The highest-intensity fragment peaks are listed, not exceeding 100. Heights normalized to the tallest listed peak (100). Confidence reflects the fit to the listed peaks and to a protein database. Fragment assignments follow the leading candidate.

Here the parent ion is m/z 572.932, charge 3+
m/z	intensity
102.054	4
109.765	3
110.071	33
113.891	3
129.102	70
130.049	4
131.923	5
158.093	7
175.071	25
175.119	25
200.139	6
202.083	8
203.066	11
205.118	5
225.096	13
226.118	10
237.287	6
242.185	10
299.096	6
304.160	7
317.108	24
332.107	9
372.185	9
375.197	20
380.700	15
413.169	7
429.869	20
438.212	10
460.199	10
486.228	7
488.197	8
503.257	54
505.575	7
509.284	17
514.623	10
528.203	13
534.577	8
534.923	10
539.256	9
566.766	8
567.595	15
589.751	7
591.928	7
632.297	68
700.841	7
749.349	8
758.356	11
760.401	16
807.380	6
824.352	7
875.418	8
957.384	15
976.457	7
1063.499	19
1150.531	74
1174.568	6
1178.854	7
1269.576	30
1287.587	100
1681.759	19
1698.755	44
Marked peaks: y1 +R at 175.12; y2 +E at 304.16; y3 +A at 375.20; y4 +Q at 503.26; y5 +E at 632.30; y6++ +K at 380.70; y7 +D at 875.42; y7++ at 438.21; y8 +T at 976.46; y9 +S at 1063.50; y10 +S at 1150.53; y11 +H at 1287.59; y12++ +L at 700.84; y13+++ +N at 505.58; b2 +DS at 203.07; b3 +N at 317.11; b9 at 957.38; y1-NH3 at 158.09; y4-NH3 at 486.23; y6-NH3++ at 372.19; y10-H2O++ at 566.77; y11-H2O at 1269.58; y13-NH3++ at 749.35; b3-H2O at 299.10; b4-NH3 at 413.17; b8-H2O at 824.35; a2 at 175.07; int SN at 202.08; int HS at 225.10; immonium E at 102.05; immonium H at 110.07
Match: DSNLHSSTDKEQAER
How sure: confident
Modified residues: none | Formula: C67H109N23O30 | Explained intensity: 63% | Cleavages seen: 13 of 14 | Order not fixed by the main ion series: D1-S2

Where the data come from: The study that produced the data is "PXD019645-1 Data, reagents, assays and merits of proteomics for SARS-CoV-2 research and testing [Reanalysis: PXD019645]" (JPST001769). The peptides result from digestion with trypsin. The instrument in this experiment was Orbitrap Fusion Lumos.